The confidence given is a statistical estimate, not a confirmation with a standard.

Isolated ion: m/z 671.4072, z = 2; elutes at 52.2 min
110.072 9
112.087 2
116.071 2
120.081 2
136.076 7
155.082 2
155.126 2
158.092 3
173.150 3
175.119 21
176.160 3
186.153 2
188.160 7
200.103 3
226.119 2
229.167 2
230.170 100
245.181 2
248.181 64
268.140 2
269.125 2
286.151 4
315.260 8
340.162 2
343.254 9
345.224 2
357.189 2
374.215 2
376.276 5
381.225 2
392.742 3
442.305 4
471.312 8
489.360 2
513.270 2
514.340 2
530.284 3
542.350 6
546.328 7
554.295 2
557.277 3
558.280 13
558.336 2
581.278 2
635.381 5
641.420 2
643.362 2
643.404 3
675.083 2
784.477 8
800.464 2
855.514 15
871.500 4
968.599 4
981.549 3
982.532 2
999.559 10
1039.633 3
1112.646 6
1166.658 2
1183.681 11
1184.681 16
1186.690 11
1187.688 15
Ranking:
1) (tmt)-IQAELAIAQR	0.99
PTMs: a TMT 6/10/11-plex tag on the N-terminus
Elemental formula: C56[13C]4H105N16[15N]O17
Mass error: +1.5 ppm
Share of listed intensity explained: 47%
Backbone bonds with an ion: 8 of 9
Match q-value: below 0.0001
Measured neutral mass: 1340.800 Da
Assigned peaks:
112.087	immonium R-NH3
158.092	y1-NH3
175.119	y1
230.170	tag ion
286.151	y2-NH3
315.260	a1
343.254	b1
357.189	y3-NH3
374.215	y3
471.312	b2
542.350	b3
558.336	y5
784.477	b5
800.464	y7
855.514	b6
871.500	y8
968.599	b7
981.549	y9-H2O
982.532	y9-NH3
999.559	y9
1039.633	b8

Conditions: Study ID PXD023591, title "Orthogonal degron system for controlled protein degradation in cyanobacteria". Sampled organism(s): Synechococcus elongatus PCC 7942 = FACHB-805. The study installs and optimizes an orthogonal degron system for inducible, controlled protein degradation in the cyanobacterium Synechococcus elongatus PCC 7942. Proteome-wide effects were assessed by TMT-labelled quantitative proteomics comparing uninduced cultures with cultures induced for 2 h and 4 h, three replicates each, all multiplexed in one run. Sample conditions: strain: PCC 7942; method: TMT labelling, nanoLC-MS/MS Q Exactive HF-X, HCD DDA; mixed conditions: uninduced, 2 h induced, 4 h induced degron system (3 replicates each). Protein digestion was performed with trypsin.